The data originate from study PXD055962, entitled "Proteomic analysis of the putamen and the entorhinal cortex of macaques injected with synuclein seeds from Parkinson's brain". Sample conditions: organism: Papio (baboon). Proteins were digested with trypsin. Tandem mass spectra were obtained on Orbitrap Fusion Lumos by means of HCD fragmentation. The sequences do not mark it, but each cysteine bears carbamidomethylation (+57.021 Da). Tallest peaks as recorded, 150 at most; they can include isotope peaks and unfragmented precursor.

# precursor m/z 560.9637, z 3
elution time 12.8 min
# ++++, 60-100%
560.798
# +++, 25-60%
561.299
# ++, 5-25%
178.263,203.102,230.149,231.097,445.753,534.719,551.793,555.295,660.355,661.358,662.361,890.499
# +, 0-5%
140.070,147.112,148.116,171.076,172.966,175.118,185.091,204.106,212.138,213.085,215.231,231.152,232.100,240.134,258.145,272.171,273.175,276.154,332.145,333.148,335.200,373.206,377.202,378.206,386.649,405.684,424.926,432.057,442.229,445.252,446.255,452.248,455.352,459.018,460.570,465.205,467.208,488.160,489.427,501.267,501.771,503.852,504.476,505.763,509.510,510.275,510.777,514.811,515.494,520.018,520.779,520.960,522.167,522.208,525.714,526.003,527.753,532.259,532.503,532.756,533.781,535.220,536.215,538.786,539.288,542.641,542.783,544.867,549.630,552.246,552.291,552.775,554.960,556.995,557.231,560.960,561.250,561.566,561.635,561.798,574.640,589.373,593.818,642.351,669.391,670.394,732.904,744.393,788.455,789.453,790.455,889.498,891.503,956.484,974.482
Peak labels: y1 +K at 147.11, y2 +E at 276.15, y3 +P at 373.21, y6 +PAK at 669.39, y6(2+) at 335.20, y13(2+) at 732.90, y2-18 at 258.15, parent-18(3+) at 554.96, parent(3+) at 560.96, y1 13C at 148.12, y6 13C at 670.39
Best candidate: ESSEKPPEKPAKPEK
Confidence: fairly confident
Other possibilities: nothing close
PTMs: none
Calculated mass: 1679.8730 Da
Mass error: -2.2 ppm
Intensity explained: 5%
Bond coverage: 5 of 14
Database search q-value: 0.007
Protein: Microtubule associated protein 1A (MAP1A, A0A096NSP2)
Stretches of unproven order: E1-S2, S3-K9, P10-K12